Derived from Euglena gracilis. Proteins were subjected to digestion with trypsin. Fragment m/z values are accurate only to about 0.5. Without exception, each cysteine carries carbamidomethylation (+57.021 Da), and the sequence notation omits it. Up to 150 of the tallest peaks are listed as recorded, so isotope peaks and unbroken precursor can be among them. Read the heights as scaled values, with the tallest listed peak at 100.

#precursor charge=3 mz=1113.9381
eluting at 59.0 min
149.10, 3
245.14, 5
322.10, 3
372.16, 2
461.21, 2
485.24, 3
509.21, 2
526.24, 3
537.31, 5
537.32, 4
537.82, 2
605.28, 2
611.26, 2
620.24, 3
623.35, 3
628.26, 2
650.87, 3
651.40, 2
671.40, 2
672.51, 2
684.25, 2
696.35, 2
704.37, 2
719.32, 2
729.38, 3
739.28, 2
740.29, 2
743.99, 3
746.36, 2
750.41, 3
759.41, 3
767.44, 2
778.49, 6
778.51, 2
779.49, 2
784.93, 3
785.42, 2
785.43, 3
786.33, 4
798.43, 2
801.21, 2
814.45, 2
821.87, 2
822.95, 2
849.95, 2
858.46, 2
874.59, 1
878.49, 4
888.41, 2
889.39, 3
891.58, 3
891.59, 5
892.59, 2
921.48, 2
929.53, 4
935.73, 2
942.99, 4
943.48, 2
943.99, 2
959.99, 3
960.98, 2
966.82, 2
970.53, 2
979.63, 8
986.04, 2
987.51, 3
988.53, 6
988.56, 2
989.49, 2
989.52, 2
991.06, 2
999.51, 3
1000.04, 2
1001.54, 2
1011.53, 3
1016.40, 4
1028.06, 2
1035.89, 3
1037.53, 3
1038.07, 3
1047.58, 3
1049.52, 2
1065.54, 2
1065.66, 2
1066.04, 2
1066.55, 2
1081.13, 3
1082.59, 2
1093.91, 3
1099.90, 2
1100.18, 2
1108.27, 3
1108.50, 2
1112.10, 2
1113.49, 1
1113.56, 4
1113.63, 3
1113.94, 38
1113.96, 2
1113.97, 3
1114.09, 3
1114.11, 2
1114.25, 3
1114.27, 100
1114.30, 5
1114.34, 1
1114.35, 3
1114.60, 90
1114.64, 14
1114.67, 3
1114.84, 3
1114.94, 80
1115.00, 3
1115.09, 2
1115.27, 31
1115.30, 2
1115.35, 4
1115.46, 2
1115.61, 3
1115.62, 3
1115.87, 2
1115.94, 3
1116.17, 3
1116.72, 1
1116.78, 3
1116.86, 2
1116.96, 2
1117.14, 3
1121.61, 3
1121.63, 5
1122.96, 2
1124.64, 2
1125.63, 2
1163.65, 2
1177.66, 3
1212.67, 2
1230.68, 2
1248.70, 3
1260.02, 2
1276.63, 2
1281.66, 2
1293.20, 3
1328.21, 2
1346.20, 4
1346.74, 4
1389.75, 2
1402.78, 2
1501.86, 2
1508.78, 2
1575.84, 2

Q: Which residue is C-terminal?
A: K, that is, lysine.

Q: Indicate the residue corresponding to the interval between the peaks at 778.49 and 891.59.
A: gap=113.10; residue=leucine or isoleucine (L/I); residue mass=113.08

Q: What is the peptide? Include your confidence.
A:
* PLVQVLKISSFSAEQAGEILEIAMDIKANPK | confident

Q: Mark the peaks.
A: 785.43 (y7) | 987.51 (y9) | 821.87 (y15 2+) | 921.48 (y17 2+) | 1346.20 (y25 2+) | 537.31 (b5) | 778.49 (b7) | 891.59 (b8) | 1065.66 (b10) | 814.45 (b15 2+) | 849.95 (b16 2+) | 878.49 (b17 2+) | 942.99 (b18 2+) | 999.51 (b19 2+) | 767.44 (y7-H2O) | 970.53 (y9-NH3) | 1082.59 (y10-H2O) | 874.59 (b8-NH3) | 1108.27 (p-H2O 3+) | 892.59 (b8 isotope)

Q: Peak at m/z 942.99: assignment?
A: The identity of the m/z 942.99 peak is b18 2+: the first 18 residues (PLVQVLKISSFSAEQAGE), charge 2+.

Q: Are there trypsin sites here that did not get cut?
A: Missed cleavages: 2; C-terminal to K7 and K27.

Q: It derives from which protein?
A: ornithine carbamoyltransferase (A0A142D9X7), residues 2 to 32.